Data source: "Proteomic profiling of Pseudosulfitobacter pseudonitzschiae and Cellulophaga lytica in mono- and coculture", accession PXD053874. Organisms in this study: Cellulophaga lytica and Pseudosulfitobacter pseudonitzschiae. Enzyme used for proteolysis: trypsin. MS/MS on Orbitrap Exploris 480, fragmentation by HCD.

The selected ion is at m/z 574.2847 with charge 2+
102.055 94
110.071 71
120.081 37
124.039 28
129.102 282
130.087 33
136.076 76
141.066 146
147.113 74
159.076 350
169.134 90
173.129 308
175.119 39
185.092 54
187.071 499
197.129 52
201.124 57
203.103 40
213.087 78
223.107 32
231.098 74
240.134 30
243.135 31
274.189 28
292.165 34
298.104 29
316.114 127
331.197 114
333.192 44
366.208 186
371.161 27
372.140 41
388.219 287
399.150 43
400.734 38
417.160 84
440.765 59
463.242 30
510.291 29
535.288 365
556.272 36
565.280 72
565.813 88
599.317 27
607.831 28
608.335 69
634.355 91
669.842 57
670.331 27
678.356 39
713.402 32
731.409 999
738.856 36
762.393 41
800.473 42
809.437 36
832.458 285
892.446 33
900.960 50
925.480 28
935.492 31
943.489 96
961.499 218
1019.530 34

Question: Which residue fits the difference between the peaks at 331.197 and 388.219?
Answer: The spacing comes out at 57.022. That corresponds to glycine (G), residue mass 57.021.

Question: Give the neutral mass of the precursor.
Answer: 1146.555 Da, i.e. (m/z − 1.00728) × 2.

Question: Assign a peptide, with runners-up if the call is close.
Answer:
* GEETPVFGPSK (confidence 99%)

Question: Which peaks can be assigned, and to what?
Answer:
| m/z | ion |
|---|---|
| 102.055 | Imm-E |
| 120.081 | Imm-F |
| 129.102 | y1-H2O |
| 130.087 | y1-NH3 |
| 147.113 | y1 |
| 159.076 | a2 |
| 169.134 | internal-PV-CO |
| 185.092 | internal-PS |
| 187.071 | b2 |
| 197.129 | internal-PV |
| 203.103 | internal-ET-CO |
| 213.087 | internal-ET-H2O |
| 231.098 | internal-ET |
| 298.104 | b3-H2O |
| 316.114 | b3 |
| 331.197 | y3 |
| 366.208 | y7^2 |
| 388.219 | y4 |
| 399.150 | b4-H2O |
| 417.160 | b4 |
| 535.288 | y5 |
| 565.280 | parent-H2O^2 |
| 634.355 | y6 |
| 713.402 | y7-H2O |
| 731.409 | y7 |
| 832.458 | y8 |
| 943.489 | y9-H2O |
| 961.499 | y9 |

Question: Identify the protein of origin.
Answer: fumarylacetoacetase (Celly_2655, F0R9X7, Cellulophaga lytica), residues 193 to 203.